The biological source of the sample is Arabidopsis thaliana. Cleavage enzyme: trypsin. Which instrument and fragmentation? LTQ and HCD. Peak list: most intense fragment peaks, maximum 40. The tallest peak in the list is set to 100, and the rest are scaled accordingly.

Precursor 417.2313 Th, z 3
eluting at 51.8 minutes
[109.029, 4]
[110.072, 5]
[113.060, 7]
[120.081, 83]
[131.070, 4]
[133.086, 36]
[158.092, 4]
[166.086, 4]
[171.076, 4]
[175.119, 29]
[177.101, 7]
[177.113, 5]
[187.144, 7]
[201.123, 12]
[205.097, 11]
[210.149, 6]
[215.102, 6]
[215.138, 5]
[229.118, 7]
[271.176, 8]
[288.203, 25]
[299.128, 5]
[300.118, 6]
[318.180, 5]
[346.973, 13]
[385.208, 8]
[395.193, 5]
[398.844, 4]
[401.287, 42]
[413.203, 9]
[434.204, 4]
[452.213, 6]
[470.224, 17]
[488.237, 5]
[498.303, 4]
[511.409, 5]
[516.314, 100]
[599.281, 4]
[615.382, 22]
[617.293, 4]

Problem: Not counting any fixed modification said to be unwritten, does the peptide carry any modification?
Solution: No, none to report.

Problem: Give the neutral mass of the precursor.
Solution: It is 1248.672 Da, since (m/z − 1.00728) × 3 gives that value.

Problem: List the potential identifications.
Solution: ESTLGFVDLLR
Assignment confidence: 99%
Next best: none found

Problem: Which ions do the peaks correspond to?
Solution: 175.119 [y1] | 288.203 [y2] | 401.287 [y3] | 516.314 [y4] | 615.382 [y5] | 488.237 [b5] | 158.092 [y1-NH3] | 271.176 [y2-NH3] | 498.303 [y4-H2O] | 300.118 [b3-H2O] | 413.203 [b4-H2O] | 470.224 [b5-H2O] | 617.293 [b6-H2O] | 177.101 [int. GF-CO] | 187.144 [int. TL-CO] | 201.123 [int. DL-CO] | 205.097 [int. GF] | 215.102 [int. VD] | 215.138 [int. TL] | 229.118 [int. DL] | 318.180 [int. LGF] | 120.081 [Imm-F]

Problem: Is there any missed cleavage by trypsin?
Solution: None present.